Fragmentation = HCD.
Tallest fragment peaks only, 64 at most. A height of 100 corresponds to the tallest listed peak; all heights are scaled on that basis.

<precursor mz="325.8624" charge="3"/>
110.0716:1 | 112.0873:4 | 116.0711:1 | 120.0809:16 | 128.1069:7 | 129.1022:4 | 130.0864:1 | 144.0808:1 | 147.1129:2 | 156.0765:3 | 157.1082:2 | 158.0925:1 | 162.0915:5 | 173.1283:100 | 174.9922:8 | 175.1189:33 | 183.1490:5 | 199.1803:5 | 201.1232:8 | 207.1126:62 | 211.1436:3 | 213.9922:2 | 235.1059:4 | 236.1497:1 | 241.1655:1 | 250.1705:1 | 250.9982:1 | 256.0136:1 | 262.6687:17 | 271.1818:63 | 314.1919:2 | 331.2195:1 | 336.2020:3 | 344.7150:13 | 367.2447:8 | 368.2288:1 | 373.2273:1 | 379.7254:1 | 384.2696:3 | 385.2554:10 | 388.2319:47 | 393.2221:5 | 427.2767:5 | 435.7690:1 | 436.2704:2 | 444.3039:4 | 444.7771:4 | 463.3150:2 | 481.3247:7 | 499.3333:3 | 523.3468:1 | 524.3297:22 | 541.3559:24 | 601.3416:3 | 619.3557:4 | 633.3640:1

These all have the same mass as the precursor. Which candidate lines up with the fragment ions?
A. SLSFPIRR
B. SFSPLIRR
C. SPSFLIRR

Which one? A, SLSFPIRR. Count of matched b and y ions: 9 for A, 5 for B and 4 for C.

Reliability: 99%
Explained peaks:
| m/z | ion |
|---|---|
| 112.0873 | Imm-R-NH3 |
| 120.0809 | Imm-F |
| 157.1082 | y1-H2O |
| 158.0925 | y1-NH3 |
| 173.1283 | a2 |
| 175.1189 | y1 |
| 183.1490 | internal PI-CO |
| 201.1232 | b2 |
| 207.1126 | internal SF-CO |
| 211.1436 | internal PI |
| 235.1059 | internal SF |
| 262.6687 | y4-NH3 2+ |
| 271.1818 | y4 2+ |
| 314.1919 | y2-NH3 |
| 331.2195 | y2 |
| 336.2020 | y5-NH3 2+ |
| 344.7150 | y5 2+ |
| 367.2447 | internal PIR |
| 388.2319 | y6 2+ |
| 427.2767 | y3-NH3 |
| 435.7690 | y7-H2O 2+ |
| 444.3039 | y3 |
| 444.7771 | y7 2+ |
| 523.3468 | y4-H2O |
| 524.3297 | y4-NH3 |
| 541.3559 | y4 |